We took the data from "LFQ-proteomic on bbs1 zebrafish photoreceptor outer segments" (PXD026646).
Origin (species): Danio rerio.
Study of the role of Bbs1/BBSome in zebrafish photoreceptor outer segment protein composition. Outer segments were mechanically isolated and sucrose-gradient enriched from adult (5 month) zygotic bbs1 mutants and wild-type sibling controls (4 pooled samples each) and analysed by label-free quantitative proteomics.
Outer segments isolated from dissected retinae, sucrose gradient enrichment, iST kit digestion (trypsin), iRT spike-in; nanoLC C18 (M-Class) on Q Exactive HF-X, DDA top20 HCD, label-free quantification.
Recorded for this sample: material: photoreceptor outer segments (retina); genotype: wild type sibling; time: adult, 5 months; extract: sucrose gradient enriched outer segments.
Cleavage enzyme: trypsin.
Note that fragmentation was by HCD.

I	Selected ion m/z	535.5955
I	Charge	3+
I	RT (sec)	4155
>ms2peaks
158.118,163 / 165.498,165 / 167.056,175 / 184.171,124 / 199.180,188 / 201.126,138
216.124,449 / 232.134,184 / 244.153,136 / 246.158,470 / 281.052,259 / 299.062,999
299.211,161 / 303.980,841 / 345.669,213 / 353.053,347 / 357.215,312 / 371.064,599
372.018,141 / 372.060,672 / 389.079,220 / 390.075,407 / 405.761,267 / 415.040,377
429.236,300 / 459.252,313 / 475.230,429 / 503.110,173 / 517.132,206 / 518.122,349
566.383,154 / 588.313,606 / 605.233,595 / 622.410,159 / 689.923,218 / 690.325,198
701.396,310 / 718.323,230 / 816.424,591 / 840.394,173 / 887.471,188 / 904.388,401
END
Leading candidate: ARDDM[Oxidation]IADLLNDAR
Reliability: confident
PTMs: oxidation on M5
Monoisotopic mass: 1603.7624 Da
Source protein: V-type proton ATPase subunit E 1 (atp6v1e1b, Q8JHH4)
Position in protein: 86-99
Organism: Danio rerio
Neutral mass: 1603.765 Da
Residues the ladder does not order: A1-M5, N11-D12, A13-R14
Fragment assignments: 246.158 (y2) | 475.230 (y4) | 588.313 (y5) | 605.233 (b5) | 690.325 (a6) | 701.396 (y6) | 718.323 (b6) | 816.424 (y7) | 840.394 (b8-64) | 887.471 (y8) | 904.388 (b8)